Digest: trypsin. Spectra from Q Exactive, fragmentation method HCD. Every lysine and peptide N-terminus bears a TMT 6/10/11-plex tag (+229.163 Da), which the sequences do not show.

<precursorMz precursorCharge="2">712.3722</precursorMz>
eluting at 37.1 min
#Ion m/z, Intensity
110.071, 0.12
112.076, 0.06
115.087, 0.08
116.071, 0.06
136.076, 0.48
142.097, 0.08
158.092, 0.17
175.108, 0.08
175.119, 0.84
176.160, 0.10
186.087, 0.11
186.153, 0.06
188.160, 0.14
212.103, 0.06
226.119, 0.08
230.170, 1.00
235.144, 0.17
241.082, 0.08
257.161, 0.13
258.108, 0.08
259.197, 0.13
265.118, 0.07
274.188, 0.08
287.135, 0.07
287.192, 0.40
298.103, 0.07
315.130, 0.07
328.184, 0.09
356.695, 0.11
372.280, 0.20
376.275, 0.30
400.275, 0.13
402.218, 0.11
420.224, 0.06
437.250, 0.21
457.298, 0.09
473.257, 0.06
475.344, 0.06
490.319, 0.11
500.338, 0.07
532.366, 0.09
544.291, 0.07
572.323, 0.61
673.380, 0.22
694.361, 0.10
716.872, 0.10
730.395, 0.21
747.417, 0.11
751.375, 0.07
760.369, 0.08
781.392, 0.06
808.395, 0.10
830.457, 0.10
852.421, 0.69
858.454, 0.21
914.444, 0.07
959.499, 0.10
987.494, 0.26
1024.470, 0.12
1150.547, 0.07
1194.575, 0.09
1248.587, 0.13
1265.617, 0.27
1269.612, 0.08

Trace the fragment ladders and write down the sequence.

With m/z 712.3722 and charge 2+, the precursor has a neutral mass of 1422.730 Da.

Starting from water plus a proton (19.018), the y series reads from the C-terminus:
y1 175.119: +156.101 = R
y2 274.188: +99.069 = V
y3 437.250: +163.062 = Y
y(n) 751.375: +314.125 = a gap that may be Q + W (this step gives no order)
y(n) 852.421: +101.046 = T
y(n) 1024.470: +172.049 = a gap that may be D + G (this step gives no order)
Last y ion to MH+: 399.27 = a gap that may be A + V, or G + L/I, after taking off the terminal +229.16 (this step gives no order)

b series | from N-terminus | start H+ (1.007):
b1 287.192: +286.185 = G with the terminal +229.16
b2 400.275: +113.083 = L/I
b3 457.298: +57.023 = G
b4 572.323: +115.025 = tentatively D
b6 730.395: +158.072 = a gap that may be A + S, or G + T (this step gives no order)
b7 858.454: +128.059 = Q
b8 987.494: +129.040 = E
b9 1150.547: +163.053 = Y
Interval from the last b ion to the full peptide (MH+ less H2O): 255.18 = a gap that may be R + V (this step gives no order)

Across the two ladders, b 730.395 to the complement of y 751.375: 57.03 = G

These singly charged ions give only part of the sequence: GLG<gap 115.025>TGQEYVR. I and L are not distinguished.

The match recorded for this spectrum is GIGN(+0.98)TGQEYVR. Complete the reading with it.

115.025 = N(+0.98) (calculated 115.027)
Whole peptide: calculated 1422.731 Da, measured 1422.730.

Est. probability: 99%
Peaks accounted for: 136.076: Y immonium | 158.092: y1-NH3 | 175.119: y1 | 186.087: internal GQ | 230.170: tag ion | 257.161: y2-NH3 | 258.108: internal QE | 259.197: a1 | 274.188: y2 | 287.135: internal TGQ | 287.192: b1 | 315.130: internal GQE | 372.280: a2 | 400.275: b2 | 420.224: y3-NH3 | 437.250: y3 | 457.298: b3 | 572.323: b4 | 730.395: b6 | 751.375: y6 | 830.457: a7 | 852.421: y7 | 858.454: b7 | 959.499: a8 | 987.494: b8 | 1024.470: y9 | 1150.547: b9